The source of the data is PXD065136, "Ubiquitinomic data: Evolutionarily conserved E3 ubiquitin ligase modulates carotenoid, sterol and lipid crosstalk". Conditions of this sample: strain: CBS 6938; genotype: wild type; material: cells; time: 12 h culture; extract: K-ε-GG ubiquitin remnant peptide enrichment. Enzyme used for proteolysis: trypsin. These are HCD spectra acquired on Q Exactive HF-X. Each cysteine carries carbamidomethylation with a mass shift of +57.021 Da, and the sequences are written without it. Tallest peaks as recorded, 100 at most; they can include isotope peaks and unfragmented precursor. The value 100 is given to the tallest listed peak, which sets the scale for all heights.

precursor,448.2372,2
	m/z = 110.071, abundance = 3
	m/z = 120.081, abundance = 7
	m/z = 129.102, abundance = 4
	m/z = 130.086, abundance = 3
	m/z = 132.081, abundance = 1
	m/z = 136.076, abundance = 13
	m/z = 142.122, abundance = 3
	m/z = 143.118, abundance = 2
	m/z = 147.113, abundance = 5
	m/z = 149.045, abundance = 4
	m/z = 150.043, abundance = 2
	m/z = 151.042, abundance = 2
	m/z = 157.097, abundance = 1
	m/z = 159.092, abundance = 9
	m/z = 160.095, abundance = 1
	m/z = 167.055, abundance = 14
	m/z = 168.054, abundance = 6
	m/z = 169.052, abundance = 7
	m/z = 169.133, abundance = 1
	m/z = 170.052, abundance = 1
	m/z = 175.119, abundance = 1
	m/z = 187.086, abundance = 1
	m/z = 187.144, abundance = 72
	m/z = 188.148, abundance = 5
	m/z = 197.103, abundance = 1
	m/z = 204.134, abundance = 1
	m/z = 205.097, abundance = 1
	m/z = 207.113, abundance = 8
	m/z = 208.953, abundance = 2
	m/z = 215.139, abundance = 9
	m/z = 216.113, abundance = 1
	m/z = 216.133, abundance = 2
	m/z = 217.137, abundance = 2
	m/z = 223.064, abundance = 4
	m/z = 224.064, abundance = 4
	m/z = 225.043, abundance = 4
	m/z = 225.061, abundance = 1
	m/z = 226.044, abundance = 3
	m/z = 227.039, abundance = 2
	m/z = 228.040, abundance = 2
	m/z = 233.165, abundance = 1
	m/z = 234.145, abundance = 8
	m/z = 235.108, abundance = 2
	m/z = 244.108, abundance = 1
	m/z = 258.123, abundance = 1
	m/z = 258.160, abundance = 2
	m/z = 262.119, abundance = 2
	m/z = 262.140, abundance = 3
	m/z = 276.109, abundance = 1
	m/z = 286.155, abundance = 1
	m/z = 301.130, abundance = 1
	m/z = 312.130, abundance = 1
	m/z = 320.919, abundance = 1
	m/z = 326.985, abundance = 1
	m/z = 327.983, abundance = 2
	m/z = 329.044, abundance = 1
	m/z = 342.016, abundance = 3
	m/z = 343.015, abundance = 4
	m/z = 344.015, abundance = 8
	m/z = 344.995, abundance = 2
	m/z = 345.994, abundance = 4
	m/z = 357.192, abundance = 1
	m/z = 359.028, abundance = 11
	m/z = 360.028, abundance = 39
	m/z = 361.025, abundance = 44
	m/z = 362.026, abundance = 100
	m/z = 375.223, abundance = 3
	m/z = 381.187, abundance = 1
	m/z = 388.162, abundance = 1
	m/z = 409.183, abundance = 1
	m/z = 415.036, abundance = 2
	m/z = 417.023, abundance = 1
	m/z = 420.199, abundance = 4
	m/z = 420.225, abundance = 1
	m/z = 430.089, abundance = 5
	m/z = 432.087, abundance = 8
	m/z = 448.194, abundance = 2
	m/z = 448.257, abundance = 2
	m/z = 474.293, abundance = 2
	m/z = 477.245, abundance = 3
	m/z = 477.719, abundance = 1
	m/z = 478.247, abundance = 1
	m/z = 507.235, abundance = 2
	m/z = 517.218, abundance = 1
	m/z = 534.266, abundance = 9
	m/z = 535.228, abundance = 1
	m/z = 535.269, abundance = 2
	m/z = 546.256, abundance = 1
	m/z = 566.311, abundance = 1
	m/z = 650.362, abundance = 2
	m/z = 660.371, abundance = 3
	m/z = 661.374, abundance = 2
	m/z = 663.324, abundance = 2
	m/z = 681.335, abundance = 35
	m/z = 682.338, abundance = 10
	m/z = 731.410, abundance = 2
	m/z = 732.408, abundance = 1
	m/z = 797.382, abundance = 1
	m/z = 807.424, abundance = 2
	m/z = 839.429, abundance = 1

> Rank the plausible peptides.
1. TIFGGWSK: 0.99

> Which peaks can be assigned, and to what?
y1 (147.113), y2 (234.145), y3 (420.225), y4 (477.245), y5 (534.266), y6 (681.335), b2 (215.139), y1-H2O (129.102), y1-NH3 (130.086), y2-H2O (216.133), y6-H2O (663.324), a2 (187.144), internal FGG (262.119), internal GGW (301.130), internal GGWS (388.162), internal FGGW (448.194), F immonium (120.081), W immonium (159.092), W immonium M+1 (160.095), a2 M+1 (188.148), y4 M+1 (478.247), y5 M+1 (535.269), y6 M+1 (682.338)

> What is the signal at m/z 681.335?
The annotation at m/z 681.335 is y6, which stands for the last 6 residues (FGGWSK), charge 1+.

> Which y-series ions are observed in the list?
y1, y2, y3, y4, y5 and y6.

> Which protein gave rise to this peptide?
ER to golgi transport protein/RAD50-interacting protein 1 (A0A0F7SSE0), residues 720 to 727.